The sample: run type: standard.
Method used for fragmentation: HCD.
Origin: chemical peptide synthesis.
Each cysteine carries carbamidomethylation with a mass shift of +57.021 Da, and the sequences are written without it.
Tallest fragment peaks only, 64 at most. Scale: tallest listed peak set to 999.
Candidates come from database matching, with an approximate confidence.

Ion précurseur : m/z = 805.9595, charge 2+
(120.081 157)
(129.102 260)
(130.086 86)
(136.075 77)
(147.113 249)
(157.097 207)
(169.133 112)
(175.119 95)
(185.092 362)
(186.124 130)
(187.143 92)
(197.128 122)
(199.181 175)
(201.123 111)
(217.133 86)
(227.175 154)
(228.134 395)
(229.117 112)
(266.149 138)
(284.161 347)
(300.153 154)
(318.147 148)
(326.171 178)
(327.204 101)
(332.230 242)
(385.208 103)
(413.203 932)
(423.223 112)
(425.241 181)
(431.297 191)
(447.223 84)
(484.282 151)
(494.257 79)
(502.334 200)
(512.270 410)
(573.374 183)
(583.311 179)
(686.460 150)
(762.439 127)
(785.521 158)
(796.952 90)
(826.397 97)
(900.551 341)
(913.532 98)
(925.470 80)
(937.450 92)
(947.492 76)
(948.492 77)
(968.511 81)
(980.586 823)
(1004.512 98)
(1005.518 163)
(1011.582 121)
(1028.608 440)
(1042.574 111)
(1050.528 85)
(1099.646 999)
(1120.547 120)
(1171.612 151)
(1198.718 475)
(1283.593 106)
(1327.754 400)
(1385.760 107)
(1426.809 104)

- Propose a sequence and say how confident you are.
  {"SPVEVAQDVLAAVGKK": "99%"}

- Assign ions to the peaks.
  * 129.102 = y_1-H2O
* 130.086 = y_1-NH3
* 147.113 = y_1
* 157.097 = a_2
* 169.133 = int PV-CO
* 185.092 = b_2
* 186.124 = int GK
* 197.128 = int PV
* 201.123 = int VE-CO
* 228.134 = int AVG
* 229.117 = int VE
* 266.149 = b_3-H2O
* 284.161 = b_3
* 300.153 = int EVA
* 326.171 = int PVE
* 332.230 = y_3
* 385.208 = a_4
* 413.203 = b_4
* 425.241 = int PVEV
* 431.297 = y_4
* 494.257 = b_5-H2O
* 502.334 = y_5
* 512.270 = b_5
* 573.374 = y_6
* 583.311 = b_6
* 686.460 = y_7
* 762.439 = y_15^2+
* 785.521 = y_8
* 796.952 = parent-H2O^2+
* 826.397 = b_8
* 900.551 = y_9
* 925.470 = b_9
* 1011.582 = y_10-NH3
* 1028.608 = y_10
* 1099.646 = y_11
* 1198.718 = y_12
* 1327.754 = y_13
* 1426.809 = y_14

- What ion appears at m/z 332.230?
  m/z 332.230 corresponds to y_3, i.e. the last 3 residues (GKK), charge 1+.

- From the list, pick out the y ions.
  y1, y3, y4, y5, y6, y7, y8, y9, y10, y11, y12, y13, y14 and y15.